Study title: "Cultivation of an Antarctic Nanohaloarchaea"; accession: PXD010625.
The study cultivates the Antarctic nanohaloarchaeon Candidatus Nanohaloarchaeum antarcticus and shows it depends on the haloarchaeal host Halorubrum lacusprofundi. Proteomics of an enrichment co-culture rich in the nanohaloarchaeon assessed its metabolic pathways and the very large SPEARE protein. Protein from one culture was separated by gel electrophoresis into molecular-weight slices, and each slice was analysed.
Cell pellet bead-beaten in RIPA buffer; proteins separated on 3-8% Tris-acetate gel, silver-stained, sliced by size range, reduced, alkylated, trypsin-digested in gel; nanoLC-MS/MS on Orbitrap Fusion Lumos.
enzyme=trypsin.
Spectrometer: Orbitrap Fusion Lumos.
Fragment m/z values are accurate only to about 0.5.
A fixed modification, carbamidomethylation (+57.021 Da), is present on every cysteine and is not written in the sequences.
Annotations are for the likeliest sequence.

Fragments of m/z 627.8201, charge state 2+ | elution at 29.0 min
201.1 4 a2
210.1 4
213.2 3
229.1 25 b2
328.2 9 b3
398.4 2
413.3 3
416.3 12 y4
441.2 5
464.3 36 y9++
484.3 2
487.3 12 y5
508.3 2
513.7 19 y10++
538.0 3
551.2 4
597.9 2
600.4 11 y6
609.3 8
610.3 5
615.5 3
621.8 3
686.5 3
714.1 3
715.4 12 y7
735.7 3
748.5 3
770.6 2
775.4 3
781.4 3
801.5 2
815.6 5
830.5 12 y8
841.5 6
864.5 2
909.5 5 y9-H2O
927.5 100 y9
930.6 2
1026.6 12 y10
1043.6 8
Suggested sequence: VEVPDDLAPSGR
Confidence in the match: 0.99
Mods: none; Formula: C53H87N15O20; Mass error: +0.4 ppm; Matched intensity: 74%; Backbone bonds with an ion: 7 of 11; Neutral mass: 1253.626 Da; Residues the ladder does not order: V1-E2, P9-R12